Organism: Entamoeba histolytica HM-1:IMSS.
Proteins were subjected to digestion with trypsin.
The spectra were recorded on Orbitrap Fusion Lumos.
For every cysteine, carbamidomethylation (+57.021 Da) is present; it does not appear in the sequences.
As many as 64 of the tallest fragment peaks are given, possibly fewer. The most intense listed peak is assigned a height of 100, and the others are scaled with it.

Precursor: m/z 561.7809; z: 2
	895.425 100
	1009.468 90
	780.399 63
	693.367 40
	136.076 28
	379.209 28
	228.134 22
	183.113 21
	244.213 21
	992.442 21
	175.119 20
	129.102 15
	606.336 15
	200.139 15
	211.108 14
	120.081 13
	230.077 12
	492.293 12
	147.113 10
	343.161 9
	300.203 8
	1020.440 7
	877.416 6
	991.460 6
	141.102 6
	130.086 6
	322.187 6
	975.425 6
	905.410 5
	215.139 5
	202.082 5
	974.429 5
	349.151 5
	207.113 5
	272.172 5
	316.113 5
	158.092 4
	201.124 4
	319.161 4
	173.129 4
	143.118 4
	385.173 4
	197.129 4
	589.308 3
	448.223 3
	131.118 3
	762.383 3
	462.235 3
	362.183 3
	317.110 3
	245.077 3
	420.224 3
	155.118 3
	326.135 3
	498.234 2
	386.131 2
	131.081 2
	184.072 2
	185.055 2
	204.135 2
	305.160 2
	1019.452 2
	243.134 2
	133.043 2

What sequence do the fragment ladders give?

Since the precursor at m/z 561.7809 has charge 2+, its neutral mass is 1121.547 Da.

y fragments, read from the C-terminus, starting with one water and one proton (19.018):
y1 175.119: +156.101 = R
y2 322.187: +147.068 = F
y3 379.209: +57.022 = G
y4 492.293: +113.084 = L/I
y5 606.336: +114.043 = N
y6 693.367: +87.031 = S
y7 780.399: +87.032 = S
y8 895.425: +115.026 = D
y9 1009.468: +114.043 = N
From the last y ion to the intact peptide (MH+): 113.09 = L/I

b ions in order from the N-terminus, measured from a proton (1.007):
b2 228.134: +227.127 = a gap that may be A + R, or L/I + N, or Q + V (this step gives no order)
b3 343.161: +115.027 = D

It matches INDSSNLGFR, which is 1121.547 Da by calculation. Caveat: nothing in these steps tells L from I.

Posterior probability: 99%
Peak assignments:
* 175.119 = y(1)
* 322.187 = y(2)
* 379.209 = y(3)
* 492.293 = y(4)
* 606.336 = y(5)
* 693.367 = y(6)
* 780.399 = y(7)
* 895.425 = y(8)
* 1009.468 = y(9)
* 228.134 = b(2)
* 343.161 = b(3)
* 158.092 = y(1)-NH3
* 305.160 = y(2)-NH3
* 362.183 = y(3)-NH3
* 589.308 = y(5)-NH3
* 762.383 = y(7)-H2O
* 877.416 = y(8)-H2O
* 991.460 = y(9)-H2O
* 992.442 = y(9)-NH3
* 211.108 = b(2)-NH3
* 326.135 = b(3)-NH3
* 200.139 = a(2)
* 184.072 = int SN-H2O
* 202.082 = int SN
* 230.077 = int ND
* 317.110 = int NDS
* 120.081 = imm. F